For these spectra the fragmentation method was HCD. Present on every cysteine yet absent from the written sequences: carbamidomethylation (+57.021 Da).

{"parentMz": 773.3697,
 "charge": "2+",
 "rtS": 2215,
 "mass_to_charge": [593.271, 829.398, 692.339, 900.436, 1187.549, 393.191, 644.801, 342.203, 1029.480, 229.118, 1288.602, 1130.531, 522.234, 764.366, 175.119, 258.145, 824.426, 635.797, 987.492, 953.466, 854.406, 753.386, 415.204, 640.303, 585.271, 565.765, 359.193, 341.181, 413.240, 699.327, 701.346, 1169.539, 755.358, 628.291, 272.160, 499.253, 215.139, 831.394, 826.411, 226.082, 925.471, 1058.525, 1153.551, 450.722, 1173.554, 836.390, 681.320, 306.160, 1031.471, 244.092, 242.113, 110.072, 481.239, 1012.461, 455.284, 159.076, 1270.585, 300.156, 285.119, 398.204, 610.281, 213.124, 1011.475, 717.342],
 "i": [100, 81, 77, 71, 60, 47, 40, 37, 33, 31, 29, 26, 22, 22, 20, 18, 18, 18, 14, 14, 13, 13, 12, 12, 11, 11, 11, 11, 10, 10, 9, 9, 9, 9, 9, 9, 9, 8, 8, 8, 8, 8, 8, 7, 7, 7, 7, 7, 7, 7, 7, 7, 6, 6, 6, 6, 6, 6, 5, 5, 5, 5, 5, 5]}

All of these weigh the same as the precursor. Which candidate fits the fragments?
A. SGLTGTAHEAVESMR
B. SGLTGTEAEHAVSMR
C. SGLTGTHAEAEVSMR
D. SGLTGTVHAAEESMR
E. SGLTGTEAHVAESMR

SGLTGTEAHVAESMR, choice E.

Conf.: almost certain, 99%
Peak labels: 110.072 [Imm-H], 159.076 [internal-TG], 175.119 [y1], 215.139 [internal-LT], 258.145 [b3], 272.160 [internal-GLT], 300.156 [internal-VAE], 306.160 [y2], 341.181 [b4-H2O], 359.193 [b4], 393.191 [y3], 398.204 [b5-H2O], 415.204 [y7++], 450.722 [y8++], 499.253 [b6-H2O], 522.234 [y4], 565.765 [y10++], 585.271 [y11-H2O++], 593.271 [y5], 628.291 [b7-H2O], 635.797 [y12-H2O++], 644.801 [y12++], 692.339 [y6], 699.327 [b8-H2O], 701.346 [y13++], 717.342 [b8], 764.366 [precursor-H2O++], 826.411 [a9], 829.398 [y7], 836.390 [b9-H2O], 854.406 [b9], 900.436 [y8], 925.471 [a10], 953.466 [b10], 1011.475 [y9-H2O], 1012.461 [y9-NH3], 1029.480 [y9], 1130.531 [y10], 1153.551 [b12], 1169.539 [y11-H2O], 1187.549 [y11], 1270.585 [y12-H2O], 1288.602 [y12]